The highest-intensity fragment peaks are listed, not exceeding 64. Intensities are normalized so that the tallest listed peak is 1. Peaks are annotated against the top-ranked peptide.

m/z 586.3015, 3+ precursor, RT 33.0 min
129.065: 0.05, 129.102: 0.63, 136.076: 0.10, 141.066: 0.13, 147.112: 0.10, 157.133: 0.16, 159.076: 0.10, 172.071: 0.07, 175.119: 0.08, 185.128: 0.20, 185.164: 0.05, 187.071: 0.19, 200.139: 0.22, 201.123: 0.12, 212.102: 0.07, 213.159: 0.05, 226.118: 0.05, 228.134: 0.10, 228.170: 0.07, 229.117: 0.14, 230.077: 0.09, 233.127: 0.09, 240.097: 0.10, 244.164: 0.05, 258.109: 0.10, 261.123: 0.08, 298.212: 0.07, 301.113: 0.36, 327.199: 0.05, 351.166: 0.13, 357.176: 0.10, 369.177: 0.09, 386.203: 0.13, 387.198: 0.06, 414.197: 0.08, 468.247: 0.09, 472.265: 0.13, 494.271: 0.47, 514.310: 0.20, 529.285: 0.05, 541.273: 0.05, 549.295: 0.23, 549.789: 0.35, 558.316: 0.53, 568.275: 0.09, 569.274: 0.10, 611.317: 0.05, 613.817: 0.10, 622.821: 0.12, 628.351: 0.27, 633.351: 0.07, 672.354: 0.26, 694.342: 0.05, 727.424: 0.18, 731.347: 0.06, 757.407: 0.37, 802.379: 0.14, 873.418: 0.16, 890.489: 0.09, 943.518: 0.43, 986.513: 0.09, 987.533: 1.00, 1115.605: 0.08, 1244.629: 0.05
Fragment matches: 175.119 (y1 +R), 514.310 (y4 +PNK), 628.351 (y5 +N), 727.424 (y6 +V), 890.489 (y7 +Y), 987.533 (y8 +P), 494.271 (y8(2+)), 1115.605 (y9 +Q), 1244.629 (y10 +E), 622.821 (y10(2+)), 672.354 (y11(2+) +V), 187.071 (b2 +AD), 301.113 (b3 +N), 414.197 (b4 +I), 549.789 (y9-NH3(2+)), 613.817 (y10-H2O(2+)), 159.076 (a2), 386.203 (a4), 185.164 (internal IV-CO), 200.139 (internal NI-CO), 201.123 (internal VE-CO), 212.102 (internal NP), 213.159 (internal IV), 226.118 (internal QP), 228.134 (internal NI), 229.117 (internal VE), 230.077 (internal DN), 233.127 (internal PY-CO), 240.097 (internal EQ-H2O), 258.109 (internal EQ), 261.123 (internal PY), 327.199 (internal NIV), 357.176 (internal VEQ), 136.076 (imm(Y))
Proposed peptide: ADNIVEQPYVNPNKR
Est. probability: 99%
Mass error: -4.4 ppm; Precursor neutral mass: 1755.883 Da; Order not fixed by the main ion series: A1-D2, P12-K14

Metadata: Sample origin: Maribacter sp. MAR_2009_72. Sample details: strain: MAR_2009_72 (DSM 29384); material: cells; medium: HaHa_100V with 0.3 g/L casamino acids; treatment: galactose; dose: 2 g/L; time: harvest at OD600 0.25. Protease used: trypsin. Fragmentation was carried out by HCD, with Q Exactive HF as the instrument.